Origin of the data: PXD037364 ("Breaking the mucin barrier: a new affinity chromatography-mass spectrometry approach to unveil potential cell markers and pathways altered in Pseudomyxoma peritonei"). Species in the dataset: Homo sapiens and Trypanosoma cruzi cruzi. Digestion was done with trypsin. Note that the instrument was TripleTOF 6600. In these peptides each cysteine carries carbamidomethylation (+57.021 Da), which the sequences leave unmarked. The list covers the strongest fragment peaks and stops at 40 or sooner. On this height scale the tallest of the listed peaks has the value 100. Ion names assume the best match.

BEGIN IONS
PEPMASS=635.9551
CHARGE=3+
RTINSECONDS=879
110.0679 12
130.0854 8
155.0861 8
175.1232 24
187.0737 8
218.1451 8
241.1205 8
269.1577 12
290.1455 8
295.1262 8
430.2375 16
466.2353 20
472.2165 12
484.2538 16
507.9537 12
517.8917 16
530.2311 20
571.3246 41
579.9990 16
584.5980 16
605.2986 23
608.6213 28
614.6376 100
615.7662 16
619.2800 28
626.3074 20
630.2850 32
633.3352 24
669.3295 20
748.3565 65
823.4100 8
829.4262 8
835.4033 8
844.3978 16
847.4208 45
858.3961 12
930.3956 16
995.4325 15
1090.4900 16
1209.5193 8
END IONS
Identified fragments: 290.1455 [y2 +DR], 633.3352 [y5 +TNK], 748.3565 [y6 +D], 847.4208 [y7 +V], 619.2800 [y10++ +M(+15.99)NE], 930.3956 [b7], 530.2311 [b8++ +E], 829.4262 [y7-H2O], 630.2850 [precursor-NH3+++]
Rank 1: M(+15.99)REHVM(+15.99)NEVDTNKDR (confidence 90%)
Modified residues: oxidation on M1 and oxidation on M6 | Molecular formula: C74H124N26O29S2 | Calculated monoisotopic mass: 1904.8469 Da | Intensity explained: 31% | Backbone bonds with an ion: 6 of 14 | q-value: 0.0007 | Protein: Nucleobindin-2 (NUCB2, P80303) | Protein positions: 297-311 | Protein's organism: Homo sapiens | Neutral mass: 1904.843 Da